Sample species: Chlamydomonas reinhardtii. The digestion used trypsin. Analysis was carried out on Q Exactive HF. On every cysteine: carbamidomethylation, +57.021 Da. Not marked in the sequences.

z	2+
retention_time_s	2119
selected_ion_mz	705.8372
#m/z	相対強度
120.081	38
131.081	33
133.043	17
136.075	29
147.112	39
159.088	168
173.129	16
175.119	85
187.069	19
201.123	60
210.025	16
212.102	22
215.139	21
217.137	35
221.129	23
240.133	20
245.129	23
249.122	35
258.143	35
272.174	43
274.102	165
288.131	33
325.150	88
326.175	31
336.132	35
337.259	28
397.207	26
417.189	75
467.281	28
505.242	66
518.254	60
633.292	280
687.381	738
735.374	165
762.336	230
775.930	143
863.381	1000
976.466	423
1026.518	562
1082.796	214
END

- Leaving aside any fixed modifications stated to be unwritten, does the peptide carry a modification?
  No.

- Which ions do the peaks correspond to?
  175.119 (y1 +R), 633.292 (y6), 762.336 (y7 +E), 863.381 (y8 +T), 976.466 (y9 +I), 249.122 (b2 +FT), 417.189 (b3-H2O), 221.129 (a2), 187.069 (int(EG)), 215.139 (int(IT)), 288.131 (int(TW)), 120.081 (immonium F)

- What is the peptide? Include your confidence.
  FTWITEGGQSER
Est. probability: 99%

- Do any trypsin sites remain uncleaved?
  No missed sites.

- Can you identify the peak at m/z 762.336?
  mz=762.336; ion=y7; description=the last 7 residues (EGGQSER), charge 1+

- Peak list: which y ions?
  y1, y6, y7, y8 and y9.